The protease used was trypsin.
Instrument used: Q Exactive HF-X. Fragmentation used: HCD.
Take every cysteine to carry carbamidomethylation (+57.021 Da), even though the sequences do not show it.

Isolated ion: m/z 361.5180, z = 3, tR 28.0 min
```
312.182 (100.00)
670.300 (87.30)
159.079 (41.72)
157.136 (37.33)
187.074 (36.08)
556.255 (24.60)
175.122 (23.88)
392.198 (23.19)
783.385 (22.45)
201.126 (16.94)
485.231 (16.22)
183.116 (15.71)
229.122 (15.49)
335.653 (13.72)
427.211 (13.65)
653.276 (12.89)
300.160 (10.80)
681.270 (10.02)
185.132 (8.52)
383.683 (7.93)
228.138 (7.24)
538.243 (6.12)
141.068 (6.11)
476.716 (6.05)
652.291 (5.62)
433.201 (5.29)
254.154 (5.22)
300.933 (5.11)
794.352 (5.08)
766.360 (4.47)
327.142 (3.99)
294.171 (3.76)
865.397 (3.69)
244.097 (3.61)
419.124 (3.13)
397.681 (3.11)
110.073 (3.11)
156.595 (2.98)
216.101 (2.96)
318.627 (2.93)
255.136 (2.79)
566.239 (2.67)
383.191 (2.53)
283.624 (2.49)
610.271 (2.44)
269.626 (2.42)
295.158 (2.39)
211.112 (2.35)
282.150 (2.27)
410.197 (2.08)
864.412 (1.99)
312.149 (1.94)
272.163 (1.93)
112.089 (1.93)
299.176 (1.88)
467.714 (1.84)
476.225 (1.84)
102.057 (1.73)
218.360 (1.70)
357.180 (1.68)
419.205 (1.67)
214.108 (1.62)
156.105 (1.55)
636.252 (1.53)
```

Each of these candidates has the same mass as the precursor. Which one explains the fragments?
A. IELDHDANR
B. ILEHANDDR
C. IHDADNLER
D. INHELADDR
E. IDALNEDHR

Best fit: E
Matched b and y ions stand at 3 for A, 2 for B, 2 for C, 3 for D and 13 for E.

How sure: 99%
Matched peaks:
- 102.06: immonium E
- 110.07: immonium H
- 112.09: immonium R-NH3
- 156.60: y2^2
- 157.14: internal AL-CO
- 159.08: internal DA-CO
- 175.12: y1
- 185.13: internal AL
- 187.07: internal DA
- 201.13: a2
- 211.11: b2-H2O
- 214.11: y3^2
- 216.10: internal NE-CO
- 228.14: internal LN
- 229.12: b2
- 244.10: internal NE
- 269.63: y4-H2O^2
- 272.16: a3
- 282.15: b3-H2O
- 294.17: y2-H2O
- 295.16: y2-NH3
- 299.18: internal ALN
- 300.16: b3
- 312.18: y2
- 327.14: y5-NH3^2
- 335.65: y5^2
- 357.18: internal LNE
- 383.19: y6-H2O^2
- 383.68: y6-NH3^2
- 392.20: y6^2
- 419.21: y7-NH3^2
- 427.21: y3
- 476.23: y8-H2O^2
- 476.72: y8-NH3^2
- 485.23: y8^2
- 538.24: y4-H2O
- 556.26: y4
- 652.29: y5-H2O
- 653.28: y5-NH3
- 670.30: y5
- 766.36: y6-NH3
- 783.39: y6